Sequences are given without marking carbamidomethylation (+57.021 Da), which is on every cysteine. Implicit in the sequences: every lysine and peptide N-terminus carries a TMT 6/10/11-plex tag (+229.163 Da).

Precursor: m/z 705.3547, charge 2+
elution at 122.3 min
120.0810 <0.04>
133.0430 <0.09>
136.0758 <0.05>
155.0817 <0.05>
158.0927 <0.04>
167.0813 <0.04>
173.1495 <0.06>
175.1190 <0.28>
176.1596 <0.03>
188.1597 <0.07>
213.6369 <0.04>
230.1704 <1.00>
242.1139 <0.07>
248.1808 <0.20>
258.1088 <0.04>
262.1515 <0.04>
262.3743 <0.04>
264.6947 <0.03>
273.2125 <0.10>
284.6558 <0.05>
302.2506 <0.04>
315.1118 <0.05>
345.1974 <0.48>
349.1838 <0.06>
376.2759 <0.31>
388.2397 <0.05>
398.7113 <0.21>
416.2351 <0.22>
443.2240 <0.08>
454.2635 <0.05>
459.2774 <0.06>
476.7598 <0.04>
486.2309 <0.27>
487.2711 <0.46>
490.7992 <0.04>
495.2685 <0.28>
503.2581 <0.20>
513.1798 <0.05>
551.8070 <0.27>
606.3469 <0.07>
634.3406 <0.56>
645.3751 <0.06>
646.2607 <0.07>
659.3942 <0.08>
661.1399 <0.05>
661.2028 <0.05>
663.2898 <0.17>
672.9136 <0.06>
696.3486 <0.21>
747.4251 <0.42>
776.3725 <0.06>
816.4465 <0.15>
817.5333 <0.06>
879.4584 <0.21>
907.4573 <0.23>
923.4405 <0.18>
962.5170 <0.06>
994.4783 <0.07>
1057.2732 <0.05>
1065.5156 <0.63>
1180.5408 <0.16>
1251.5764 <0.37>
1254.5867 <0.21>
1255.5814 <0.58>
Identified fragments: {"175.1190": "y1", "262.1515": "y2", "349.1838": "y3", "503.2581": "y5", "663.2898": "y6", "776.3725": "y7", "923.4405": "y8", "994.4783": "y9", "1065.5156": "y10", "345.1974": "b1", "416.2351": "b2", "487.2711": "b3", "634.3406": "b4", "747.4251": "b5", "907.4573": "b6", "158.0927": "y1-NH3", "486.2309": "y5-NH3", "646.2607": "y6-NH3", "388.2397": "a2", "459.2774": "a3", "606.3469": "a4", "879.4584": "a6", "696.3486": "p-H2O 2+", "155.0817": "int. PG", "242.1139": "int. PGS", "315.1118": "int. CPG", "120.0810": "F immonium", "133.0430": "C(cam) immonium", "230.1704": "tag ion"}
ID: DAAFICPGSSR
Assignment confidence: confident
Runners-up: none close
Mods: only the fixed ones | Chemical formula: C57[13C]4H97N16[15N]O19S | Bond coverage: 9 of 10 | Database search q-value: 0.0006 | Peptide ends: one end was not made by the enzyme | Order not shown by the fragments: P7-G8

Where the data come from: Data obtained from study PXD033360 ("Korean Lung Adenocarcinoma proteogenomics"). The sample was sourced from Homo sapiens. The protein sample was treated with trypsin for digestion. How were the spectra acquired? On Q Exactive, using HCD.